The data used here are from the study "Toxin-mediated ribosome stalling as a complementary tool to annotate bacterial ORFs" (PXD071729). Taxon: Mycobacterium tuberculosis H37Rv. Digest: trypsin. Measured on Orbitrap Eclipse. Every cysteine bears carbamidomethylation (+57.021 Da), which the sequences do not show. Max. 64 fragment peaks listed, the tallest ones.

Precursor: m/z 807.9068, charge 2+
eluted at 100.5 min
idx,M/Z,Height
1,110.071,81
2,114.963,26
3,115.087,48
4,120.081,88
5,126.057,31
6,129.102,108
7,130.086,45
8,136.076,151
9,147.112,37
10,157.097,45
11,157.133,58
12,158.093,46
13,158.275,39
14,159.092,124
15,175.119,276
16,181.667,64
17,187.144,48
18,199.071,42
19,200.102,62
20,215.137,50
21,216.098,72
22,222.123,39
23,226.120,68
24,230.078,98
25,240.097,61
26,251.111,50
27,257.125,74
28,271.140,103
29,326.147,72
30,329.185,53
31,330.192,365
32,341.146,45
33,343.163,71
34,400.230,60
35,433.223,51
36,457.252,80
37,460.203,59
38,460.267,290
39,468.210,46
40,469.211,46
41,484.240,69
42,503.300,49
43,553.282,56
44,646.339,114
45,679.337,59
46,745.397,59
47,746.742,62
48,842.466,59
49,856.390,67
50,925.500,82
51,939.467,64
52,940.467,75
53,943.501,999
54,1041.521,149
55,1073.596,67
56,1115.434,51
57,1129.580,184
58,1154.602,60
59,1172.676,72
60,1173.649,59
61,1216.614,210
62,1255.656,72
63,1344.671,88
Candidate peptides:
1. AAQQSWPTVADWVR (0.99)
Modifications: none; Chemical formula: C73H107N21O21; Matched intensity: 44%; Cleavages seen: 7 of 13; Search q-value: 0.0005; Protein match: Possible bifunctional enzyme long-chain acyl-CoA synthase and lipase (Rv1683, O33185); Position in protein: 347-360; Organism: Mycobacterium tuberculosis; Precursor neutral mass: 1613.799 Da; Order not fixed by the main ion series: A1-Q3, P7-T8, V9-D11, W12-V13
Fragment matches: y8 at 943.501 | y3 at 460.267 | y1 at 175.119 | y10 at 1216.614 | y9 at 1129.580 | W immonium at 159.092 | b3 at 271.140 | y11 at 1344.671 | QQ internal at 257.125 | QS internal at 216.098 | PTVAD internal at 484.240 | AQ internal at 200.102 | y6 at 745.397 | a2 at 115.087 | y1-NH3 at 158.093